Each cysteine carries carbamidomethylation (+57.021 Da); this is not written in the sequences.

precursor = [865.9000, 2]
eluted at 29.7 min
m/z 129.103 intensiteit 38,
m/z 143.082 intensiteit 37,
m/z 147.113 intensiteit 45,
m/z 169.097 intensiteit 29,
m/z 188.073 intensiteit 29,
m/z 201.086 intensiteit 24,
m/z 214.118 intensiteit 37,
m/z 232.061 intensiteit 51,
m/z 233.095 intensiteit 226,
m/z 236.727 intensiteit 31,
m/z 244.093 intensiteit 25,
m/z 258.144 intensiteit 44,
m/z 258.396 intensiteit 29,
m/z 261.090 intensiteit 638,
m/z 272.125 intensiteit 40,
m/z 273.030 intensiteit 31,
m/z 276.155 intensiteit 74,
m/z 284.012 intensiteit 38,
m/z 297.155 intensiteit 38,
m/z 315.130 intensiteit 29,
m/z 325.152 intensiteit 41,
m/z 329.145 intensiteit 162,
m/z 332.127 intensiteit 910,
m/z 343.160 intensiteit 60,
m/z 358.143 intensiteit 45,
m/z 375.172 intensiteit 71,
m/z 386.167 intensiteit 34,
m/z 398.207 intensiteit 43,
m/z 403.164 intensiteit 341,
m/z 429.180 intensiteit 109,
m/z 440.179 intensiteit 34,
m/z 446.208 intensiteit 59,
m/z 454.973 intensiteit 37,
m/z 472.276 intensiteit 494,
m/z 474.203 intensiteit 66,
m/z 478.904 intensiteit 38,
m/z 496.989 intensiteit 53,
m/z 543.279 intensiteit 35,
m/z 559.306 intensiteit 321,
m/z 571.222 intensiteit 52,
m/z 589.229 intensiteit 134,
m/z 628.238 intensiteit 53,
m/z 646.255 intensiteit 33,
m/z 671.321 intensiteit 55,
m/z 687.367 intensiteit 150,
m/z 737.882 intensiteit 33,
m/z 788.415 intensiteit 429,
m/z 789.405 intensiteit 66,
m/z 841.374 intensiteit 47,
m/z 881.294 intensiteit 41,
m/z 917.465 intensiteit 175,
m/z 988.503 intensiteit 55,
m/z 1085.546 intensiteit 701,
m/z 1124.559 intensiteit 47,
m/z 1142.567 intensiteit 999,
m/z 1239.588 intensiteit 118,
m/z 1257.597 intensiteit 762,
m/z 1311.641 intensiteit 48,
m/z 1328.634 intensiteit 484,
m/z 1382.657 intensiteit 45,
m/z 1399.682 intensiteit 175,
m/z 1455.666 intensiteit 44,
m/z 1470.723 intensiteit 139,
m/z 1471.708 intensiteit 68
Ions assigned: 147.113 -> y1 +K; 276.155 -> y2 +E; 472.276 -> y4 +PV; 559.306 -> y5 +S; 687.367 -> y6 +Q; 788.415 -> y7 +T; 917.465 -> y8 +E; 988.503 -> y9 +A; 1085.546 -> y10 +P; 543.279 -> y10^2+; 1142.567 -> y11 +G; 1257.597 -> y12 +D; 1328.634 -> y13 +A; 1399.682 -> y14 +A; 1470.723 -> y15 +A; 261.090 -> b2 +ME; 332.127 -> b3 +A; 403.164 -> b4 +A; 474.203 -> b5 +A; 589.229 -> b6 +D; 646.255 -> b7 +G; 129.103 -> y1-H2O; 258.144 -> y2-H2O; 1124.559 -> y11-H2O; 1239.588 -> y12-H2O; 1382.657 -> y14-NH3; 571.222 -> b6-H2O; 628.238 -> b7-H2O; 233.095 -> a2; 375.172 -> a4; 446.208 -> a5; 143.082 -> internal AA; 169.097 -> internal PA; 201.086 -> internal EA; 214.118 -> internal AAA; 244.093 -> internal ADG; 272.125 -> internal EAA; 315.130 -> internal AADG; 329.145 -> internal AAAD; 343.160 -> internal EAAA
Interpretation: MEAAADGPAETQSPVEK
Confidence in the match: 0.99
Molecular formula: C71H115N19O29S; Error: +1.5 ppm; Intensity explained: 89%; Neutral mass: 1729.785 Da; Stretches of unproven order: M1-E2, P14-V15

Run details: Sampled organism(s): Homo sapiens. The proteins underwent trypsin digestion. Fragmentation was carried out by HCD.